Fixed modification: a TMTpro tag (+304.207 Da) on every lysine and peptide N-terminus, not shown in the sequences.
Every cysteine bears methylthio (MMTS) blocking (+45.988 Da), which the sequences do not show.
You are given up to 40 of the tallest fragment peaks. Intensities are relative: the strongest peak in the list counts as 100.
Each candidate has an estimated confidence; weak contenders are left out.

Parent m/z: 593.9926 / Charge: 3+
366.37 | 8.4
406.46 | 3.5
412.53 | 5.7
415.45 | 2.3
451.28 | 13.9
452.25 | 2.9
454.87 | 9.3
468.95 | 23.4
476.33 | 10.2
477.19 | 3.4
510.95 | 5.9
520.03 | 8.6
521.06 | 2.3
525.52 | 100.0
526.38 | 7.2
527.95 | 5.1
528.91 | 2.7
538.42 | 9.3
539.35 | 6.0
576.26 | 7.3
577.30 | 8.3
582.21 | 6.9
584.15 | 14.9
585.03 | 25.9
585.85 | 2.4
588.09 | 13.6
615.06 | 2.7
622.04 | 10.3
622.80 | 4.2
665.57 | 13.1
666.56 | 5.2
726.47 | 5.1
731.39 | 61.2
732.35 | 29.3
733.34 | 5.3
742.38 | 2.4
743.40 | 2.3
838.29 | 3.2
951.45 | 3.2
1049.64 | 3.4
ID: CTPSVISFGSK - 0.90
Error: +0.2 ppm | Explained intensity: 27% | Cleavages seen: 5 of 10 | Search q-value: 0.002 | From protein: Heat shock protein 105 kDa (HSPH1, Q92598) | Organism: Homo sapiens | Neutral mass: 1778.956 Da | Order not shown by the fragments: C1-V5, F8-G9
Peak identities: 415.45 y5^2+, 451.28 y1, 452.25 y1 isotope, 476.33 b6^2+, 510.95 b7-18^2+, 520.03 b7^2+, 538.42 y2, 577.30 y3-18, 584.15 b8-18^2+, 588.09 parent-18^3+, 622.04 b9^2+, 665.57 b10^2+, 742.38 y4, 838.29 b5, 951.45 b6

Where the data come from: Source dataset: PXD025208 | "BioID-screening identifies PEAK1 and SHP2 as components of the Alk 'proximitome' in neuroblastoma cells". Sample from Homo sapiens. The study used BioID proximity labelling to identify proteins near the receptor tyrosine kinase ALK in neuroblastoma cells. Cells expressing inducible ALK-BirA* fusions were stimulated with ALKAL ligands with or without the ALK inhibitor lorlatinib. Biotinylated proteins were pulled down and quantified by TMT multiplexing. The sample: strain: neuroblastoma cell line expressing inducible ALK-BirA*; material: cells; extract: streptavidin pull-down of biotinylated proteins. The proteins had been digested by trypsin. The peptide ions were fragmented by CID; the mass spectrometer was Orbitrap Fusion Lumos. Low-resolution MS/MS; allow 0.5 m/z on fragment masses.